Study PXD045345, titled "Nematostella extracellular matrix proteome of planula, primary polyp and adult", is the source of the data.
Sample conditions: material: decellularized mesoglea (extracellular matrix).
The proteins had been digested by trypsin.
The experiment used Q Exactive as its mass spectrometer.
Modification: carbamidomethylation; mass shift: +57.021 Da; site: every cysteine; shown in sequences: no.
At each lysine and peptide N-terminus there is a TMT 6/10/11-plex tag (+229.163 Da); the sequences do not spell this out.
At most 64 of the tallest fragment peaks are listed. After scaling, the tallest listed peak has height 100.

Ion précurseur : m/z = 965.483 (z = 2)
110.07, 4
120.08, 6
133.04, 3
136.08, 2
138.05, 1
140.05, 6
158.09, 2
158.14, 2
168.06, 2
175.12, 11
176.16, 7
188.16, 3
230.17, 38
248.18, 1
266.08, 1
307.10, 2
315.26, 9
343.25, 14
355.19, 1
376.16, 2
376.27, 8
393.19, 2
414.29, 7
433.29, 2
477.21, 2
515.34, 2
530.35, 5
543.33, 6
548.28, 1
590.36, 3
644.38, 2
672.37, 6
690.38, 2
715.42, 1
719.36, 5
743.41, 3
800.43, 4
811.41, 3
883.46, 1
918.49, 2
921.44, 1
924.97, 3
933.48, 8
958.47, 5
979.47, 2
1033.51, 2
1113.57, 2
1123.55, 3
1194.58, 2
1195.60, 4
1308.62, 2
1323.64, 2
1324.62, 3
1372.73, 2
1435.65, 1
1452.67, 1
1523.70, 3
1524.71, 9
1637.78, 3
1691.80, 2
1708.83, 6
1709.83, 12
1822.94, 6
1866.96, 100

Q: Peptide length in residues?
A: 16 residues in total.

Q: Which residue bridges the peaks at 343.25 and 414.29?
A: The peaks are 71.04 apart, matching alanine (A) with residue mass 71.04.

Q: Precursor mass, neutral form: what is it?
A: Evaluating 2 × (m/z − 1.00728) gives 1928.951 Da.

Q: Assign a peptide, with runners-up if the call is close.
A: LAEEAGM[Oxidation]ATGFITSMR
Confidence in the match: almost certain

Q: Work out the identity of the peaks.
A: y1 (175.12); y3 (393.19); y7 (811.41); b1 (343.25); b2 (414.29); b3 (543.33); b4 (672.37); b5 (743.41); b6 (800.43); b11 (1323.64); y1-NH3 (158.09); y3-NH3 (376.16); y4-NH3 (477.21); y11-CH4SO (1123.55); y12-CH4SO (1194.58); y14-CH4SO (1452.67); b12-CH4SO (1372.73); a1 (315.26); a3 (515.34); a4 (644.38); a5 (715.42); precursor-CH4SO 2+ (933.48); imm(F) (120.08); intact tag (230.17)

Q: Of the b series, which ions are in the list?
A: b1, b2, b3, b4, b5, b6 and b11.

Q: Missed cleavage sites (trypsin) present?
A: Zero.